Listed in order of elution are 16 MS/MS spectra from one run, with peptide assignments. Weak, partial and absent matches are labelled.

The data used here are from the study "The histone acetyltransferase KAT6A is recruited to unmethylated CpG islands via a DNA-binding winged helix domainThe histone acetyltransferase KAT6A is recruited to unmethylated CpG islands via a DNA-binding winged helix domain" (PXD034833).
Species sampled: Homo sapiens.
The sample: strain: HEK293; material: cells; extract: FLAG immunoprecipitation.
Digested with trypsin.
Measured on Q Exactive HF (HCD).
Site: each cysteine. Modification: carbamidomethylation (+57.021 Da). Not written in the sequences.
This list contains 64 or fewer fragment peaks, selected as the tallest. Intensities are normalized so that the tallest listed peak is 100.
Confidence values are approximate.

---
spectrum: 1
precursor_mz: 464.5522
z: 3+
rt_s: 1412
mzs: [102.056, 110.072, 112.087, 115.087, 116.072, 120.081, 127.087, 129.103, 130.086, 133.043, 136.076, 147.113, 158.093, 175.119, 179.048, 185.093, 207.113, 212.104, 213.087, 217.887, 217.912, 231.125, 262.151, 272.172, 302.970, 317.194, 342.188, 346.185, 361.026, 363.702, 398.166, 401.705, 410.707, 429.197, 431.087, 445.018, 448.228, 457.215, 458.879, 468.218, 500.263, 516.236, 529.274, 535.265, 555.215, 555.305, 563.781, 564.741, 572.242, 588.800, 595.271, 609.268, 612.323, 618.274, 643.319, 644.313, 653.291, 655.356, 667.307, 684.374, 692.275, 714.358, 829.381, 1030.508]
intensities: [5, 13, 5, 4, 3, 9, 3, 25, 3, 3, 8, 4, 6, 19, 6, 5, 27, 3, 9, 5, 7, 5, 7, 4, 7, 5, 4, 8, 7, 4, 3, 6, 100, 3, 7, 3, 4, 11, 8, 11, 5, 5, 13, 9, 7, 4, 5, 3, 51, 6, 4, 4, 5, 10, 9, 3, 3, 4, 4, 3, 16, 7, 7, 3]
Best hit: RGGADDERSSWR (99%)
Formula: C55H86N22O21
Calculated mass: 1390.6338 Da
Precursor mass error: +0.7 ppm
Bond coverage: 8 of 11
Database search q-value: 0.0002
Assigned peaks: E immonium 102.056; R-NH3 immonium 112.087; y1-NH3 158.093; y1 175.119; b4 342.188; y5^2 346.185; y6-H2O^2 401.705; y6^2 410.707; b8^2 429.197; y3 448.228; b5 457.215; precursor-NH3^3 458.879; y7^2 468.218; y4 535.265; b6-NH3 555.215; b6 572.242; b11^2 609.268; y11^2 618.274

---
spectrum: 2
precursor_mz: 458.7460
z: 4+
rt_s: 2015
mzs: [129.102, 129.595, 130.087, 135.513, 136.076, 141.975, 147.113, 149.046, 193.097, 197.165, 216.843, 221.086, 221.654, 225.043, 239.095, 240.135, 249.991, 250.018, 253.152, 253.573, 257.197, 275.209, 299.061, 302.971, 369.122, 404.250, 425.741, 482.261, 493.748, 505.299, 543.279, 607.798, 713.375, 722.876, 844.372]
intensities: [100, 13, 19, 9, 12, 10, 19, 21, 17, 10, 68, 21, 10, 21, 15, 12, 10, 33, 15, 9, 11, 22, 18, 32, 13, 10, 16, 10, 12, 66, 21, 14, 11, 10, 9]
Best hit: KIEQVDKEDEITEKK (99%)
Formula: C78H134N20O30
Calculated mass: 1830.9575 Da
Precursor mass error: -1.4 ppm
Bond coverage: 7 of 14
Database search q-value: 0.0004
Assigned peaks: y1-H2O 129.102; y2-NH3^2 129.595; y1-NH3 130.087; y1 147.113; y4^2 253.152; y2-H2O 257.197; y2 275.209; y3 404.250; b4-NH3 482.261; y4 505.299; b9^2 543.279; b10^2 607.798; b6 713.375

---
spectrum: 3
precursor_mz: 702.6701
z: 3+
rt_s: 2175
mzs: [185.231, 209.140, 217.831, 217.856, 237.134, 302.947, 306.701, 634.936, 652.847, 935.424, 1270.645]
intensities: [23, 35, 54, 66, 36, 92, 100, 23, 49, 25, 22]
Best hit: HVEASGGSGPGDSGPSDPRLAR (60%)
Assigned peaks: a2 209.140; b2 237.134; y5^2 306.701; y20^2 935.424

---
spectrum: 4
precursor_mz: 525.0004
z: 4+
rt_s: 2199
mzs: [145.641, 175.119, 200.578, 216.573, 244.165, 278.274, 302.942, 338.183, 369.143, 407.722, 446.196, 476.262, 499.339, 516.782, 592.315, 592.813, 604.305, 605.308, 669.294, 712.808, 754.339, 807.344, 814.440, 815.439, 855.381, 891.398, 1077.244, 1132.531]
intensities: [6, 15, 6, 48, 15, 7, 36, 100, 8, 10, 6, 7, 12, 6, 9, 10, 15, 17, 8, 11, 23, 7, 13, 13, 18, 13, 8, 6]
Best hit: MKKPSTSGQNFHSDVDYR (90%)
Formula: C89H137N27O30S
Calculated mass: 2095.9745 Da
Precursor mass error: -1.0 ppm
Bond coverage: 7 of 17
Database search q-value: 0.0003
Assigned peaks: y1 175.119; y2 338.183; y7^2 446.196; y11^2 669.294; y12^2 712.808; y6 754.339; y15^2 855.381; y7 891.398

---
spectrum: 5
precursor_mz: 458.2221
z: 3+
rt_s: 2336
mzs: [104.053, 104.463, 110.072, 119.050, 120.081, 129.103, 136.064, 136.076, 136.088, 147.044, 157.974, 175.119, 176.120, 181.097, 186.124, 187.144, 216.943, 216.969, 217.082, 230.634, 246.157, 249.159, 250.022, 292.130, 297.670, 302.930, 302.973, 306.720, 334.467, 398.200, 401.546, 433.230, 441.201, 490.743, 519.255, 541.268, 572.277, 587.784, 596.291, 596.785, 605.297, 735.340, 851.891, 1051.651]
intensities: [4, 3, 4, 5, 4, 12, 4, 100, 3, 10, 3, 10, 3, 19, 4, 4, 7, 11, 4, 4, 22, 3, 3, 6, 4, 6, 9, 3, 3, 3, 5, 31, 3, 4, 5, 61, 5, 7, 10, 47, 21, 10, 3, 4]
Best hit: YQTDLYERER (99%)
Formula: C59H89N17O21
Calculated mass: 1371.6419 Da
Precursor mass error: +1.9 ppm
Bond coverage: 6 of 9
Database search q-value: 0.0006
Assigned peaks: Y immonium 136.076; y1 175.119; int(TD) 217.082; y3^2 230.634; b2 292.130; y6^2 433.230; y7^2 490.743; y8^2 541.268; y4-NH3 572.277; y9-H2O^2 596.291; y9-NH3^2 596.785; y9^2 605.297; y5-NH3 735.340

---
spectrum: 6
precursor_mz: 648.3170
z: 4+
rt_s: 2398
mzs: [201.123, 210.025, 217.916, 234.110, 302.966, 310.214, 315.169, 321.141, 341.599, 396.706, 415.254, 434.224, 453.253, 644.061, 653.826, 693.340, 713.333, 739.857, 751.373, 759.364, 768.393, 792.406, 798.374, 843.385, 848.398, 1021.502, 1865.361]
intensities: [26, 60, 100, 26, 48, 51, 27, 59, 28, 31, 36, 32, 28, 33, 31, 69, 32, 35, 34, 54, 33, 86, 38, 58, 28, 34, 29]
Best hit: KADPENIKSEGDGTQDIVDKSSEK (90%)
Formula: C106H176N30O45
Calculated mass: 2589.2406 Da
Precursor mass error: -0.7 ppm
Bond coverage: 7 of 23
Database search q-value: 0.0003
Assigned peaks: b3 315.169; y7^2 396.706; y8^2 453.253; precursor-NH3^4 644.061; y12^2 653.826; y6 693.340; b14-NH3^2 713.333; y14^2 739.857; b7-NH3 751.373; y21^3 759.364; b7 768.393; y7 792.406; b16^2 843.385

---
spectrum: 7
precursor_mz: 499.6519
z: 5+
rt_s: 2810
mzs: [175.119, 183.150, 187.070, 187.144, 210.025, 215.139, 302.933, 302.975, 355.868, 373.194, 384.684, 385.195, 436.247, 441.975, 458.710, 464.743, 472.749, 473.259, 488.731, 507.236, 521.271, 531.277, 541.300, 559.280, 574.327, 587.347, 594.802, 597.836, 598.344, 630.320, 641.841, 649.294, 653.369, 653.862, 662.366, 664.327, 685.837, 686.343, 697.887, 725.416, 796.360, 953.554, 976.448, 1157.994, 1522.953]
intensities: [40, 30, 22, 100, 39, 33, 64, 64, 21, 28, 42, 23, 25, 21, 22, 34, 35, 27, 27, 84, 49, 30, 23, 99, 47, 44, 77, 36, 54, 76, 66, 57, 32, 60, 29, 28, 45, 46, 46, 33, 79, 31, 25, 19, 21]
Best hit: FSREEFPTLQAAGDQDKAAKER (90%)
Formula: C107H168N32O37
Calculated mass: 2493.2248 Da
Precursor mass error: -0.7 ppm
Bond coverage: 8 of 21
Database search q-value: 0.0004
Assigned peaks: y1 175.119; y10^3 373.194; y8-NH3^2 464.743; y8^2 473.259; b8-H2O^2 488.731; y10^2 559.280; y5 574.327; y11^2 594.802; y12^2 630.320; b5 649.294; y13-NH3^2 685.837; y13-NH3^2 13C 686.343; b6 796.360; b8-H2O 976.448

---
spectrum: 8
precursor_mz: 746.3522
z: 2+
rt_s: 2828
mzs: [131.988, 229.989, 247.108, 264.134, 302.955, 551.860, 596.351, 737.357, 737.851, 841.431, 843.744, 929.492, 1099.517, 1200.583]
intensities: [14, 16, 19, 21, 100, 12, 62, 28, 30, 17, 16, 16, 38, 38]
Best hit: QYTGNSNMPGGLPR (90%)
Formula: C62H98N20O21S
Calculated mass: 1490.6936 Da
Precursor mass error: -2.5 ppm
Bond coverage: 4 of 13
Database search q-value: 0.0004
Assigned peaks: a2 264.134; y6 596.351; precursor-H2O^2 737.357; precursor-NH3^2 737.851; y8 841.431; y11 1099.517; y12 1200.583

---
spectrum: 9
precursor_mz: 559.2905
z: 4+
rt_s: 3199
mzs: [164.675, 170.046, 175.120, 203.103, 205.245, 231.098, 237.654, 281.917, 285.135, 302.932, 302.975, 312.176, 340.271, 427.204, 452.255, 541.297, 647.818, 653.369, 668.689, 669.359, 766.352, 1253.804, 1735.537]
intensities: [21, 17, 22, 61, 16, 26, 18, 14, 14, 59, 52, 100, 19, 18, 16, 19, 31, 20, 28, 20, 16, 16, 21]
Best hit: TEALRQAAVGQGDFHLLDHR (90%)
Formula: C96H152N32O30
Calculated mass: 2233.1352 Da
Precursor mass error: -1.0 ppm
Bond coverage: 6 of 19
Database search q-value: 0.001
Assigned peaks: y1 175.120; a2 203.103; b2 231.098; int(FH) 285.135; y2 312.176; y3 427.204; y11^2 647.818; y5 653.369; y18^3 668.689

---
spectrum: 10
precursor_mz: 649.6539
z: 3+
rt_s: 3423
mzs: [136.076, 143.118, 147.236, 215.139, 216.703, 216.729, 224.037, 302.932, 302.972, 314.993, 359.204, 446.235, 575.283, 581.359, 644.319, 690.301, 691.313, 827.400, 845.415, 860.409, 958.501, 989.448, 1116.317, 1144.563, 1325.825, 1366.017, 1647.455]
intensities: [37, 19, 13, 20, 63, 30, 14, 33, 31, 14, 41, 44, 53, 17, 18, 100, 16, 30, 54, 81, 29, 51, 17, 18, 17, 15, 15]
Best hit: ISHSLYSGIEGLDESPSR (90%)
Formula: C83H131N23O31
Calculated mass: 1945.9381 Da
Precursor mass error: +0.9 ppm
Bond coverage: 8 of 17
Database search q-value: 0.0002
Assigned peaks: Y immonium 136.076; y3 359.204; y4 446.235; y5 575.283; y6 690.301; b8-H2O 827.400; b8 845.415; y8 860.409; b9 958.501; y9 989.448; b11 1144.563

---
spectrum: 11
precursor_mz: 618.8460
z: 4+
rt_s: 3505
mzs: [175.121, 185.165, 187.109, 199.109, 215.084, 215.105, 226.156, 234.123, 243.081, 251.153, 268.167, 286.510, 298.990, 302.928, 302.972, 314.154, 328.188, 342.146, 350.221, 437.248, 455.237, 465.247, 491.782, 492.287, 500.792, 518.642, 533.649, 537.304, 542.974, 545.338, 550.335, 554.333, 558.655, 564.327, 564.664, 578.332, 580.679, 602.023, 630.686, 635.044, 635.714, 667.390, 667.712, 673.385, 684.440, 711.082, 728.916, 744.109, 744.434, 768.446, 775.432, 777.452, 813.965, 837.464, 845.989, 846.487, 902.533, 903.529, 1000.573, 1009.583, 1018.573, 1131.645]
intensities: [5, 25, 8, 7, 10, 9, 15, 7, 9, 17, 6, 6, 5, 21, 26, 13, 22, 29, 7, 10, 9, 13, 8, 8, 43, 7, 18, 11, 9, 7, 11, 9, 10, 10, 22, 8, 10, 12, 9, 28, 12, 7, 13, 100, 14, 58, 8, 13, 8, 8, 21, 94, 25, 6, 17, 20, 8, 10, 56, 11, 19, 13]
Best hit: (pyro)-QMVIDVLHPGKATVPKTEIREK (99%)
Formula: C110H186N30O32S
Calculated mass: 2471.3570 Da
Precursor mass error: -0.9 ppm
Bond coverage: 13 of 21
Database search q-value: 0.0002
Assigned peaks: int(DV-CO) 187.109; a2 215.084; int(DV) 215.105; int(PK) 226.156; b2 243.081; int(LH) 251.153; a3 314.154; int(VID) 328.188; b3 342.146; int(VLH) 350.221; b4 455.237; int(DVLH) 465.247; y8-H2O^2 491.782; y8-NH3^2 492.287; y8^2 500.792; y14^3 518.642; y4 545.338; y9^2 550.335; int(PGKATV) 554.333; y15^3 564.327; y16^3 602.023; y17^3 635.044; y18^3 673.385; y19^3 711.082; y13^2 728.916; y20^3 744.109; y14-H2O^2 768.446; y6 775.432; y14^2 777.452; y15-NH3^2 837.464; y15^2 845.989; y15^2 13C 846.487; y16^2 902.533; y7 903.529; y8 1000.573; y18^2 1009.583

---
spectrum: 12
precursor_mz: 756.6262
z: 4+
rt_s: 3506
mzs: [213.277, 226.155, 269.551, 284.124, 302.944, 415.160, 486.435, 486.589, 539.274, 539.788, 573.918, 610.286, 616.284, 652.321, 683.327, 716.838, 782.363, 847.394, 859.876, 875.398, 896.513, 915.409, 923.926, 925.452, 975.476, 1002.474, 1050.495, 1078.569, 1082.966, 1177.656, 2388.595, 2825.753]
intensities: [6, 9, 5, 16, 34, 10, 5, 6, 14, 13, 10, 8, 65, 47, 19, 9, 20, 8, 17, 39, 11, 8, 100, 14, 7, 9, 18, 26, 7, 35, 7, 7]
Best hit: KIPLEDEVPGVPGEMEPEPGYRGDREK (90%)
Formula: C131H207N35O45S
Calculated mass: 3022.4706 Da
Precursor mass error: +1.7 ppm
Bond coverage: 8 of 26
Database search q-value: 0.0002
Assigned peaks: int(PGE) 284.124; y9^2 539.274; b10^2 539.788; y16^3 616.284; y11^2 652.321; int(PLEDEV) 683.327; y12^2 716.838; y13^2 782.363; y15^2 875.398; y16-NH3^2 915.409; y16^2 923.926; y19^2 1050.495; b10 1078.569; b11 1177.656

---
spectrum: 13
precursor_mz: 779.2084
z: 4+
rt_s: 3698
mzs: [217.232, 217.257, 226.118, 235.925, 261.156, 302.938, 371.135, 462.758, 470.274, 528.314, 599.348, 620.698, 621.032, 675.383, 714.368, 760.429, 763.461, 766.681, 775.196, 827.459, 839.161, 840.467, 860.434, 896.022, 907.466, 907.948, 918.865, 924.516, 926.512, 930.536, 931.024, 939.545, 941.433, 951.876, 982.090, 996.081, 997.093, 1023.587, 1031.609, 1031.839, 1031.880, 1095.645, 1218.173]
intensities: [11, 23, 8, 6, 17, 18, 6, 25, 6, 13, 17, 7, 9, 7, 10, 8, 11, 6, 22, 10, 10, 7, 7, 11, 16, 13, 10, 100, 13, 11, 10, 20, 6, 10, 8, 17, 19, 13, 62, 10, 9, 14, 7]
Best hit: KSSSLKEVVAGAPRPGLLSLAKPLDAPAVNK (90%)
Formula: C139H241N39O41
Calculated mass: 3112.7972 Da
Precursor mass error: +2.3 ppm
Bond coverage: 13 of 30
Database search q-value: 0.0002
Assigned peaks: int(GAP) 226.118; y2 261.156; y9^2 462.758; y5 528.314; y6 599.348; y18^3 620.698; y18^3 13C 621.032; y7 714.368; b7 760.429; y8 827.459; b25^3 839.161; b18^2 896.022; b28^3 918.865; y9 924.516; b19-H2O^2 930.536; b19-NH3^2 931.024; b19^2 939.545; b29^3 951.876; b20^2 996.081; b21^2 1031.609; b22^2 1095.645

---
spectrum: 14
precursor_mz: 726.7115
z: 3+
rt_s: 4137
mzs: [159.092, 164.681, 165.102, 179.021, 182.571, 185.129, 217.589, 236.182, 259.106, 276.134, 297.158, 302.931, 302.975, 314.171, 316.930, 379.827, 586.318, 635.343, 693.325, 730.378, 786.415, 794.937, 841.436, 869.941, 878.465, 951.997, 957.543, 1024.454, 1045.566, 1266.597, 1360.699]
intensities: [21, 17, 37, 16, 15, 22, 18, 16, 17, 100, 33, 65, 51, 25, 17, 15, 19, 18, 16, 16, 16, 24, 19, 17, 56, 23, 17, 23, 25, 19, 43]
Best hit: FQFPAQVTDVSENAKDLIR (90%)
Formula: C97H152N26O31
Calculated mass: 2177.1117 Da
Precursor mass error: +0.5 ppm
Bond coverage: 5 of 18
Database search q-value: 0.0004
Assigned peaks: b2-NH3 259.106; b2 276.134; int(PAQ) 297.158; y13^2 730.378; y16-NH3^2 869.941; y16^2 878.465; y17^2 951.997; y9 1045.566; y12 1360.699

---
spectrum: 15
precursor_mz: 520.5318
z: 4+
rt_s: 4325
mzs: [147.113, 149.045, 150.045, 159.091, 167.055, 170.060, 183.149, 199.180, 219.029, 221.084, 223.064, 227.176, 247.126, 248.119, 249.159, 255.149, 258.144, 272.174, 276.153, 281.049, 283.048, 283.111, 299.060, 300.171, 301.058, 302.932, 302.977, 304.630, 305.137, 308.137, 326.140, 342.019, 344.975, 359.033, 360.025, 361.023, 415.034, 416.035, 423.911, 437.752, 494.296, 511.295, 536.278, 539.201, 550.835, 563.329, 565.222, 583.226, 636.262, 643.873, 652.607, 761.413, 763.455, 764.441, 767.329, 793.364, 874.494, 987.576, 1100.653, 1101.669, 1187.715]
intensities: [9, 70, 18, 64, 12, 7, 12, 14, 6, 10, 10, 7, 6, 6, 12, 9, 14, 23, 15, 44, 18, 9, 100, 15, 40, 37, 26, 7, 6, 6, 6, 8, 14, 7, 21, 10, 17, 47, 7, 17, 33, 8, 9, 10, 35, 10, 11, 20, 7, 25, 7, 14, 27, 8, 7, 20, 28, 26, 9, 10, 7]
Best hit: CPHSTPLWLLLSRLEEK (99%)
Formula: C94H151N25O26S
Calculated mass: 2078.0983 Da
Precursor mass error: -0.1 ppm
Bond coverage: 8 of 16
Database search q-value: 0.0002
Assigned peaks: y1 147.113; W immonium 159.091; y2-H2O 258.144; y2 276.153; b5-H2O^2 283.111; y7^2 437.752; y8^2 494.296; y9^2 550.835; b5-H2O 565.222; b5 583.226; y10^2 643.873; y6 761.413; b7 793.364; y7 874.494; y8 987.576; y9 1100.653

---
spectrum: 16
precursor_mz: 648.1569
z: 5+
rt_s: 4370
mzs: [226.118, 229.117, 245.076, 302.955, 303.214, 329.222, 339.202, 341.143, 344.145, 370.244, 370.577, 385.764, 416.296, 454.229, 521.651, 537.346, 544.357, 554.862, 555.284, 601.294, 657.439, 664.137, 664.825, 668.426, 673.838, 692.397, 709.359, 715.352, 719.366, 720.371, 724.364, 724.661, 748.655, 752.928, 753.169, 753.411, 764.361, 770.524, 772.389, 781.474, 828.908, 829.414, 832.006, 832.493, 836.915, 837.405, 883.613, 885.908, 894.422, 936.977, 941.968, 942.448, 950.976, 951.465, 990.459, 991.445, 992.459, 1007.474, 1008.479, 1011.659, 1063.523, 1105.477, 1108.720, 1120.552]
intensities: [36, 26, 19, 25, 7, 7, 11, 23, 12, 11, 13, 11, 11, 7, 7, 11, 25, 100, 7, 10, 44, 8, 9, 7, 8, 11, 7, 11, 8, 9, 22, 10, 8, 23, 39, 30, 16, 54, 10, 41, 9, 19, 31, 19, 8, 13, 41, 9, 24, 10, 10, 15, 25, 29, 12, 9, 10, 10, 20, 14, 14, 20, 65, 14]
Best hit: DLDELSRYPEDKITPENLPQILLQLKR (99%)
Formula: C144H238N38O46
Calculated mass: 3235.7452 Da
Precursor mass error: +0.9 ppm
Bond coverage: 16 of 26
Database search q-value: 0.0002
Assigned peaks: int(PQ) 226.118; b2 229.117; int(DE) 245.076; y2 303.214; y5^2 329.222; int(LPQ) 339.202; int(PEN) 341.143; b3 344.145; y9^3 370.244; y9^3 13C 370.577; y6^2 385.764; y3 416.296; int(PENL) 454.229; y4 544.357; y9^2 554.862; y5 657.439; y11^2 668.426; y6 770.524; y13^2 781.474; b7 829.414; y14^2 832.006; y7 883.613; b16-H2O^2 942.448; b16^2 951.465; b8 992.459; b17^2 1008.479; y8 1011.659; y9 1108.720